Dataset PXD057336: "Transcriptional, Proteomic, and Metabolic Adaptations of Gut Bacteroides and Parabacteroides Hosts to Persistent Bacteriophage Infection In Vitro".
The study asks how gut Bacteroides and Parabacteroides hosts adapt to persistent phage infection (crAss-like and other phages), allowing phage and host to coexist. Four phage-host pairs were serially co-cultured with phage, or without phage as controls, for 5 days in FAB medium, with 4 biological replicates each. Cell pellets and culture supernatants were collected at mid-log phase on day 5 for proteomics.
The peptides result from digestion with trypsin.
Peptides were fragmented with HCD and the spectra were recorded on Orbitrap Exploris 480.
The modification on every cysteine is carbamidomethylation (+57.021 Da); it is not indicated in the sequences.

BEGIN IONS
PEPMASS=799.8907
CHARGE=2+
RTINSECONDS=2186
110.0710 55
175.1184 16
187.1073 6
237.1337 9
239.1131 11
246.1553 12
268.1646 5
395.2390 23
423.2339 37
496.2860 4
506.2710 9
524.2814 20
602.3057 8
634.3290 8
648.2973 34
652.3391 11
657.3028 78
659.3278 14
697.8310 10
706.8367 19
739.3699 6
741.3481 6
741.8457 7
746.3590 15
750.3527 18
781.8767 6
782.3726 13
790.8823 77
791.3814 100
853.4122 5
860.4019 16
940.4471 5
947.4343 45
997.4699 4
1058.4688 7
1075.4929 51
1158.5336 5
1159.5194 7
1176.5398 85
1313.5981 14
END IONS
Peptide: VSVHTQSNSGPCVAR (almost certain, 99%)
Mods: only the fixed ones | Share of listed intensity explained: 98% | Cleavages seen: 12 of 14
Ion assignments: prec-H2O 2+ isotope at 791.3814, y(11) at 1176.5398, y(12) 2+ at 657.3028, prec-H2O 2+ at 790.8823, immonium H at 110.0710, y(10) at 1075.4929, y(9) at 947.4343, b(4) at 423.2339, y(12)-H2O 2+ at 648.2973, a(4) at 395.2390, b(5) at 524.2814, y(13) 2+ at 706.8367, y(14) 2+ at 750.3527, y(8) at 860.4019, y(1) at 175.1184, y(7) at 746.3590, y(12) at 1313.5981, y(6) at 659.3278, y(2) at 246.1553, internal HT at 239.1131, b(6) at 652.3391, y(13)-H2O 2+ at 697.8310, internal VH at 237.1337, b(5)-H2O at 506.2710, y(5) at 602.3057, b(6)-H2O at 634.3290, y(11)-NH3 at 1159.5194, y(14)-NH3 2+ at 741.8457, y(10)-NH3 at 1058.4688, b(2) at 187.1073, b(7) at 739.3699, y(14)-H2O 2+ at 741.3481, b(3)-H2O at 268.1646, b(9) at 940.4471, b(8) at 853.4122, y(11)-H2O at 1158.5336, a(5) at 496.2860, b(10) at 997.4699